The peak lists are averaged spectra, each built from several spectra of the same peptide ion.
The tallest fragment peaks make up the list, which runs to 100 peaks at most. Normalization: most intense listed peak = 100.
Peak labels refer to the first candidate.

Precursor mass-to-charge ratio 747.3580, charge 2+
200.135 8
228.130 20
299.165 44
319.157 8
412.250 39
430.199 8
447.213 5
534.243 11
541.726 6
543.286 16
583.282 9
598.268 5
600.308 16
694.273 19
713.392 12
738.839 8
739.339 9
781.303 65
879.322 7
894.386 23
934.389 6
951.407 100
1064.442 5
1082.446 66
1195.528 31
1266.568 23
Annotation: y3 +N(deam)GK at 319.157, y4 +Q at 447.213, y5 +S at 534.243, y6 +C(cam) at 694.273, y7 +S at 781.303, y8 +I at 894.386, y9 +G at 951.407, y10 +M at 1082.446, y10^2 at 541.726, y11 +L at 1195.528, y11^2 at 598.268, y12 +A at 1266.568, b2 +NL at 228.130, b3 +A at 299.165, b4 +L at 412.250, b5 +M at 543.286, b6 +G at 600.308, b7 +I at 713.392, y9-NH3 at 934.389, y10-H2O at 1064.442, b6-NH3 at 583.282, a2 at 200.135, prec-NH3^2 at 738.839, prec-NH3^2 iso1 at 739.339
First choice: NLALMGISC(cam)SQN(deam)GK
Confidence: high, 95%
Chemical formula: C60H104N18O22S2
Monoisotopic mass: 1492.7014 Da
Explained intensity: 97%
Order taken from the database: N1-L2, N12-K14

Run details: organism=Zea mays. Fragmentation type: CID.